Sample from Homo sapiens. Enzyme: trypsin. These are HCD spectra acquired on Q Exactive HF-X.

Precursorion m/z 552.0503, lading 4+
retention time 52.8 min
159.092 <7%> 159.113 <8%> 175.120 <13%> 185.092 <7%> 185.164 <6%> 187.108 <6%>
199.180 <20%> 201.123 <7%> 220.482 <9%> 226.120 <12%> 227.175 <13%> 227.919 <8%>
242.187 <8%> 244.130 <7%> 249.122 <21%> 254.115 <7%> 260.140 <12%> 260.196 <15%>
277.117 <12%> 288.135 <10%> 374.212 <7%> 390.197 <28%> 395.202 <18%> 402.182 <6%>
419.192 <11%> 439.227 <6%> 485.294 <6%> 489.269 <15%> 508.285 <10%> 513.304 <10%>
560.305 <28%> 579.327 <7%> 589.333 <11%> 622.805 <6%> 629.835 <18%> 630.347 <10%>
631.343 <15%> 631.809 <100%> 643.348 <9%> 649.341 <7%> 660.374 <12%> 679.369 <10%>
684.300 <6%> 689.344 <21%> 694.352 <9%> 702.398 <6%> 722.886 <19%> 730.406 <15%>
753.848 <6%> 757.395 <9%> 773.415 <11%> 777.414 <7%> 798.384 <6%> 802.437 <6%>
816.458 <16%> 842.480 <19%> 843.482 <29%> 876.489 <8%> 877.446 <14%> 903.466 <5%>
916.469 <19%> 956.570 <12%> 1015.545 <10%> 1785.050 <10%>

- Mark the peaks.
  b2 (242.19); y4 (390.20); int(PSSF) (419.19); y5 (489.27); b5 (513.30); y6 (560.31); y12^2+ (629.84); b6-NH3 (643.35); b6 (660.37); y13^2+ (679.37); y7 (689.34); y14^2+ (722.89); y15^2+ (773.42); y8 (802.44); y9 (916.47); y10 (1015.55)

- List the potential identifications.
  KIPSSFTSVDKVNIEAVGGEK
Posterior probability: 0.99
Apparently also in the isolation window: FEDPRDAEDAIYGR (3+, m/z 551.92): y1 (175.12); b2 (277.12); y3 (395.20); y4 (508.29); y5 (579.33); y6 (694.35)